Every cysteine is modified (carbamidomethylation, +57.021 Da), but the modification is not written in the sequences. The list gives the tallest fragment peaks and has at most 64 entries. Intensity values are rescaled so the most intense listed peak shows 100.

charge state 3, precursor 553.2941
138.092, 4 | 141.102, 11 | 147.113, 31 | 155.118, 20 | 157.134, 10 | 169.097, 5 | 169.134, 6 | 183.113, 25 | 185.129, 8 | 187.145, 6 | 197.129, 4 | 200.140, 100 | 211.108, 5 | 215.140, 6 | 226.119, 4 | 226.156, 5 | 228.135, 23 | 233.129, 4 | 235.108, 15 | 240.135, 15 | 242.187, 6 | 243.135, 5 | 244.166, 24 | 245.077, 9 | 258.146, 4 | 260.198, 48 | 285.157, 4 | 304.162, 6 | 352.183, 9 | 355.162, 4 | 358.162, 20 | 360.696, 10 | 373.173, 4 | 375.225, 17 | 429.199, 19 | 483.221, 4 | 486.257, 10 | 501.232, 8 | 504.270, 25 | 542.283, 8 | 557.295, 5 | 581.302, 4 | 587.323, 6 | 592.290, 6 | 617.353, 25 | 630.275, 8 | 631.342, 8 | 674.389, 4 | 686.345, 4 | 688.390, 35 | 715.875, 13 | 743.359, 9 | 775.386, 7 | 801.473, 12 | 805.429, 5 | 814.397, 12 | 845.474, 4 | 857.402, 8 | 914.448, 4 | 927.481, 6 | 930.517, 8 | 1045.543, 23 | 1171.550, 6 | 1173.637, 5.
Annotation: 200.140 [a2], 260.198 [y2], 688.390 [y6], 147.113 [y1], 617.353 [y5], 504.270 [y4], 228.135 [b2], 1045.543 [y9], 358.162 [internal DEL], 429.199 [internal DELA], 375.225 [y3], 240.135 [internal EK-H2O], 715.875 [y13²⁺], 801.473 [y7], 486.257 [y4-H2O], 157.134 [internal LA-CO], 245.077 [internal DE], 930.517 [y8], 185.129 [internal LA], 857.402 [b8], 242.187 [y2-H2O], 587.323 [y10²⁺], 215.140 [internal EL-CO], 243.135 [internal EL], 211.108 [b2-NH3], 1173.637 [y10], 355.162 [internal EKD-H2O], 373.173 [internal EKD], 258.146 [internal EK], 285.157 [b3]
Best match: NLGAEKDELAIEDLK
Confidence: 99%
PTMs: none | Calculated mass: 1656.8570 Da | Error: +2.1 ppm | Intensity explained: 65% | Bond coverage: 12 of 14 | Protein match: Phenylalanine--tRNA ligase beta subunit (pheT, D5RE82) | Position in protein: 579-593 | Species: Fusobacterium nucleatum | Residues whose order the peaks leave open: N1-L2, A4-E5

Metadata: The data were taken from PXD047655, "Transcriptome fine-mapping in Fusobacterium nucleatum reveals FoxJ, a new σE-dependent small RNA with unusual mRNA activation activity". The sample originates from Fusobacterium nucleatum subsp. nucleatum ATCC 23726. The sample: strain: ATCC 23726; material: cells; genome: NZ_CP028109.1. Proteins were proteolysed with trypsin. Fragmentation: HCD; instrument: Orbitrap Fusion.